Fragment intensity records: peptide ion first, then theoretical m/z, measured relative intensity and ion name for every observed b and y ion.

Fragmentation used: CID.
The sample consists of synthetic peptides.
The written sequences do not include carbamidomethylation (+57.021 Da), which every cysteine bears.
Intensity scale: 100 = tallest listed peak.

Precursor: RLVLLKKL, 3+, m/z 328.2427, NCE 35
132.102|7% = y1
185.134|2% = b3++
194.650|1% = y3++
241.676|11% = b4++
251.192|29% = y4++
260.197|20% = y2
270.192|26% = b2
298.218|21% = b5++
307.734|23% = y5++
357.268|6% = y6++
362.266|1% = b6++
369.261|100% = b3
388.292|40% = y3
413.810|3% = y7++
426.313|56% = b7++
482.345|50% = b4
501.376|42% = y4
595.429|9% = b5
614.460|11% = y5
723.524|6% = b6

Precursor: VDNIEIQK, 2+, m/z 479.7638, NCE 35
147.113|7% = y1
215.103|32% = b2
259.153|1% = y4++
275.171|8% = y2
329.146|16% = b3
372.716|8% = y6++
388.255|25% = y3
430.230|3% = y7++
442.230|20% = b4
517.298|68% = y4
571.272|10% = b5
630.382|27% = y5
684.356|8% = b6
744.425|100% = y6
812.415|16% = b7
859.452|28% = y7

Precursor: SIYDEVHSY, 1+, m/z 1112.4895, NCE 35
406.172|28% = y3
479.214|2% = b4
505.241|9% = y4
608.256|7% = b5
634.283|8% = y5
707.325|12% = b6
749.310|8% = y6
844.384|83% = b7
912.373|15% = y7
931.416|100% = b8

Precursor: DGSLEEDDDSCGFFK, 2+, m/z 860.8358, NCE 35
260.088|4% = b3
294.181|17% = y2
373.172|3% = b4
430.684|1% = y7++
441.250|7% = y3
498.271|24% = y4
502.214|26% = b5
545.711|3% = y9++
610.232|3% = y10++
631.257|20% = b6
658.302|22% = y5
674.754|3% = y11++
731.296|31% = y12++
745.334|31% = y6
746.284|31% = b7
774.812|11% = y13++
803.322|6% = y14++
975.388|36% = y8
976.338|36% = b9
1063.370|11% = b10
1090.415|72% = y9
1219.457|100% = y10
1223.401|11% = b11
1280.422|5% = b12
1348.500|52% = y11
1427.490|25% = b13
1461.584|3% = y12
1574.559|18% = b14

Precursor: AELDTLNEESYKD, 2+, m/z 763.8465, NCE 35
262.140|22% = y2
314.171|10% = b3
425.203|16% = y3
429.198|15% = b4
442.685|3% = y7++
512.235|54% = y4
530.246|19% = b5
549.751|2% = y9++
607.265|5% = y10++
641.278|33% = y5
643.330|50% = b6
663.807|92% = y11++
697.328|29% = b12++
728.328|13% = y12++
770.320|10% = y6
884.363|100% = y7
886.415|22% = b8
997.447|52% = y8
1015.458|36% = b9
1098.495|47% = y9
1102.490|18% = b10
1213.522|49% = y10
1265.553|57% = b11
1326.606|29% = y11

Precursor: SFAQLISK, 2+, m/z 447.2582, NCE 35
147.113|2% = y1
234.145|12% = y2
235.108|32% = b2
306.145|6% = b3
347.229|5% = y3
403.742|2% = y7++
434.203|3% = b4
460.313|6% = y4
547.287|4% = b5
588.372|12% = y5
659.409|100% = y6
660.372|34% = b6
747.404|3% = b7

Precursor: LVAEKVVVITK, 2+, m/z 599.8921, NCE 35
213.160|14% = b2
248.160|12% = y2
284.197|5% = b3
361.245|9% = y3
393.776|6% = y7++
413.239|8% = b4
458.297|2% = y8++
460.313|12% = y4
476.315|1% = b9++
493.816|100% = y9++
526.839|2% = b10++
541.334|7% = b5
543.350|22% = y10++
559.381|21% = y5
640.403|12% = b6
658.450|33% = y6
739.471|13% = b7
786.545|24% = y7
838.540|10% = b8
915.587|13% = y8
951.624|19% = b9
986.624|45% = y9
1052.671|9% = b10